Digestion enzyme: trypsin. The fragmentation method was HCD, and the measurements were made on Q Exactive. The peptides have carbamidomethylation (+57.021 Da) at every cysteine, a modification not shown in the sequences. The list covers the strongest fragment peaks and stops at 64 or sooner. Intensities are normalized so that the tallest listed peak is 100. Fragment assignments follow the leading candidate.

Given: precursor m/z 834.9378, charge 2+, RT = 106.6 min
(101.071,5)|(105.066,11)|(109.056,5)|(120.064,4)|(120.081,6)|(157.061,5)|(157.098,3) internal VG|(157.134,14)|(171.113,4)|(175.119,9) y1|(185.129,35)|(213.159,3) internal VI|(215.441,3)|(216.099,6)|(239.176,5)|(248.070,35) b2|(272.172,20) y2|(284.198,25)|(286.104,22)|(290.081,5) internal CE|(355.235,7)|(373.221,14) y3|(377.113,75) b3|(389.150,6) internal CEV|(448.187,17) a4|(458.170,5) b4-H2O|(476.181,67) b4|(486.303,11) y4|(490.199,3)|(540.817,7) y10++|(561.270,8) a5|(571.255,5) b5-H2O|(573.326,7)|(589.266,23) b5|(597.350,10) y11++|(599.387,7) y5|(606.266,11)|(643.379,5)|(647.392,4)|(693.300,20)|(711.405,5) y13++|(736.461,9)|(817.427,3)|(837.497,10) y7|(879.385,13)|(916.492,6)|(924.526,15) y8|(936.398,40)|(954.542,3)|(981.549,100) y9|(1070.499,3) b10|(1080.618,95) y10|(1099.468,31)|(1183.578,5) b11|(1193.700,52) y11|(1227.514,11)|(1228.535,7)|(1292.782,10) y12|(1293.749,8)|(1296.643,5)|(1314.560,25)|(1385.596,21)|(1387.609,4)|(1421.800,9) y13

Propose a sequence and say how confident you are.
SCEVIVGSTHILTPR (very strong)

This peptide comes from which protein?
Syntaxin binding protein 3 (STXBP3, A0A8V0YDV4, Gallus gallus), residues 577 to 591; the same sequence is also encoded elsewhere (other genes: 1).